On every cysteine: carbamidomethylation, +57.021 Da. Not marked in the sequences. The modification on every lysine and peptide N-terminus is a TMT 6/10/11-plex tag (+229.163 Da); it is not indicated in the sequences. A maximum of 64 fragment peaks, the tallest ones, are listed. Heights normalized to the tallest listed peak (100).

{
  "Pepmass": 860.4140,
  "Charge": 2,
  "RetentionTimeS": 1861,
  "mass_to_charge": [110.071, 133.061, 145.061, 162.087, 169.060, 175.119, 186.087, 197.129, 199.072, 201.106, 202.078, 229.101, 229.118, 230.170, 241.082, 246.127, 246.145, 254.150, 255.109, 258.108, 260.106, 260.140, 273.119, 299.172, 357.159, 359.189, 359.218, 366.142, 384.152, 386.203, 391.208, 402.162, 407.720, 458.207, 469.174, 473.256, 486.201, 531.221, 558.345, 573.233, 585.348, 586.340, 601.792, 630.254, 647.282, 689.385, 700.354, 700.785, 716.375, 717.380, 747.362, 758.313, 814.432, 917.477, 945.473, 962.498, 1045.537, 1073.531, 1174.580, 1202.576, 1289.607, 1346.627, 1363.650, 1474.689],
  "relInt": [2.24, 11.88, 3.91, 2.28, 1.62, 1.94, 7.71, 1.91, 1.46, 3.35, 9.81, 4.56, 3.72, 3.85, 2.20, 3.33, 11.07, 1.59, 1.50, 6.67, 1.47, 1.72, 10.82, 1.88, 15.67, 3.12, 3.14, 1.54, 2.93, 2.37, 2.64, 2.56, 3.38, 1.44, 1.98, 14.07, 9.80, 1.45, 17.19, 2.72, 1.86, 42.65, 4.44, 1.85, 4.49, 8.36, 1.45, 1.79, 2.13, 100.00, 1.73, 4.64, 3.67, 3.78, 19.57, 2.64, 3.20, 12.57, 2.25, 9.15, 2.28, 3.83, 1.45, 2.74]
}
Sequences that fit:
1. ENIMPMQESGQLN (99%)
Elemental formula: C68[13C]4H119N18[15N]O25S2; Theoretical neutral mass: 1718.8170 Da; Error: -2.1 ppm; Cleavages seen: 11 of 12; From protein: MBL fold metallo-hydrolase (EU348_02130, A0A411DI21); Measured neutral mass: 1718.813 Da; Specificity: one end was not made by the enzyme; Stretches of unproven order: E1-N2
Explained peaks: 133.061 -> y1 | 145.061 -> internal SG | 186.087 -> internal GQ | 201.106 -> internal MP-CO | 229.101 -> internal MP | 229.118 -> y2-NH3 | 230.170 -> cleaved tag | 246.145 -> y2 | 255.109 -> internal SGQ-H2O | 258.108 -> internal QE | 260.106 -> internal MQ | 273.119 -> internal SGQ | 299.172 -> internal GQL | 357.159 -> internal PMQ | 386.203 -> internal SGQL | 402.162 -> internal QESG | 473.256 -> b2 | 486.201 -> internal PMQE | 558.345 -> a3 | 573.233 -> internal PMQES | 586.340 -> b3 | 630.254 -> internal PMQESG | 689.385 -> a4 | 700.354 -> b4-NH3 | 717.380 -> b4 | 814.432 -> b5 | 917.477 -> a6 | 945.473 -> b6 | 1045.537 -> a7 | 1073.531 -> b7 | 1174.580 -> a8 | 1202.576 -> b8 | 1289.607 -> b9 | 1346.627 -> b10 | 1474.689 -> b11

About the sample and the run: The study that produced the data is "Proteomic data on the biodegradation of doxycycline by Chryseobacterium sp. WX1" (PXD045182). Species: Chryseobacterium sp. P567. Sample conditions: strain: WX1; material: cells; time: 24 h; medium: doxycycline degradation medium. Protein cleavage by trypsin. These are HCD spectra acquired on Orbitrap Exploris 480.